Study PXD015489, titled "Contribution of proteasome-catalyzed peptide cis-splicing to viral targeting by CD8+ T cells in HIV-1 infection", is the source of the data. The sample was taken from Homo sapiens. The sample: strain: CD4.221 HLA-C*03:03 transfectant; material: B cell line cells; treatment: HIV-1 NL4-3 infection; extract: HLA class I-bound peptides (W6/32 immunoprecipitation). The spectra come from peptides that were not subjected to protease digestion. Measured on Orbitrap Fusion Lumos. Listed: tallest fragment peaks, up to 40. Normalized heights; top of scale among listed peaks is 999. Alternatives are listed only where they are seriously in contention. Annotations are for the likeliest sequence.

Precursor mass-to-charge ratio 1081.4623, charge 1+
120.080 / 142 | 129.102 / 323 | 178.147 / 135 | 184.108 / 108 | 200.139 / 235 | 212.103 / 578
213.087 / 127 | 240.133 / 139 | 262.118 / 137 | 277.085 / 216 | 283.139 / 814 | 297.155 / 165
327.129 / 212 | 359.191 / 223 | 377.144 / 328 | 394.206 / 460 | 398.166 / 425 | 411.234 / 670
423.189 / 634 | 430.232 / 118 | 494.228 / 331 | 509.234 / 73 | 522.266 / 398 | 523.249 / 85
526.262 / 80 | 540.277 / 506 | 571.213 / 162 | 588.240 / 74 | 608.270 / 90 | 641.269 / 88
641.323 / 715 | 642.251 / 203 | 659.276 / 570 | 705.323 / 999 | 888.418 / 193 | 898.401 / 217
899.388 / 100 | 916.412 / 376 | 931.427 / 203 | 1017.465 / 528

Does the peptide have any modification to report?
Yes, it has oxidation on M9.

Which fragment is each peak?
423.189  y3 +KEM[Oxidation]
494.228  y4 +A
608.270  y5 +N
705.323  y6 +P
262.118  b2 +FN
377.144  b3 +D
588.240  b5 +PN
659.276  b6 +A
916.412  b8 +KE
277.085  y2-H2O
359.191  y3-CH4SO
430.232  y4-CH4SO
641.323  y6-CH4SO
571.213  b5-NH3
641.269  b6-H2O
642.251  b6-NH3
898.401  b8-H2O
899.388  b8-NH3
888.418  a8
1017.465  precursor-CH4SO
283.139  internal PNA
327.129  internal NDP
398.166  internal DPNA
411.234  internal PNAK
540.277  internal PNAKE
120.080  imm F

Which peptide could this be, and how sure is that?
#1 FNDPNAKEM[Oxidation] (0.99)

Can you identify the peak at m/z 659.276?
m/z 659.276, ion b6, the first 6 residues (FNDPNA), charge 1+.

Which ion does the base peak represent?
At m/z 705.323: y6, corresponding to the last 6 residues (PNAKEM), charge 1+.